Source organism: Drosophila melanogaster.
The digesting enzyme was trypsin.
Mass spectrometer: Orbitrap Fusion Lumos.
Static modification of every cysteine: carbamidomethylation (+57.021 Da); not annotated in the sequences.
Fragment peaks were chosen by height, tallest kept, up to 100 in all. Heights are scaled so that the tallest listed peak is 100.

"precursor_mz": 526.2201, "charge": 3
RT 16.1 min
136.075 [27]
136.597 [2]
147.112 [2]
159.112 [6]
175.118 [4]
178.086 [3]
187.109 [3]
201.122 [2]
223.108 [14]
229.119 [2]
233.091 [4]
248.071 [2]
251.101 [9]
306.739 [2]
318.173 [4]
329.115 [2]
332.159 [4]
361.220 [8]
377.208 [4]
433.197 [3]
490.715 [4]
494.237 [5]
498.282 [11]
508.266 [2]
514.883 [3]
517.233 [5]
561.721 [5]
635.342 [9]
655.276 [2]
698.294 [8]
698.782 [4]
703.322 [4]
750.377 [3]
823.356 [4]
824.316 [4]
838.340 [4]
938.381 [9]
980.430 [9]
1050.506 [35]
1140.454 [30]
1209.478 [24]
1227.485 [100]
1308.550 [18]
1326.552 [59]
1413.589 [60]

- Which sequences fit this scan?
  YSVSCDDDHHSVR - high, 99%

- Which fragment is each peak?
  {"y10": 1227.485, "y12": 1413.589, "y11": 1326.552, "y9": 1140.454, "immonium Y": 136.075, "y10-H2O": 1209.478, "y11-H2O": 1308.550, "a2": 223.108, "y4": 498.282, "y5": 635.342, "y8": 980.430, "b2": 251.101, "y12-H2O 2+": 698.294, "y3": 361.220, "internal SV-CO": 159.112, "y9-H2O 2+": 561.721, "y8 2+": 490.715, "y1": 175.118, "b2-H2O": 233.091, "y12-NH3 2+": 698.782, "b3-H2O": 332.159, "y5 2+": 318.173, "y6": 750.377, "y7 2+": 433.197, "internal SV": 187.109, "internal SC": 248.071, "y11-NH3 2+": 655.276}

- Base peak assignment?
  The peak at m/z 1227.485 belongs to y10, i.e. the last 10 residues (SCDDDHHSVR), charge 1+.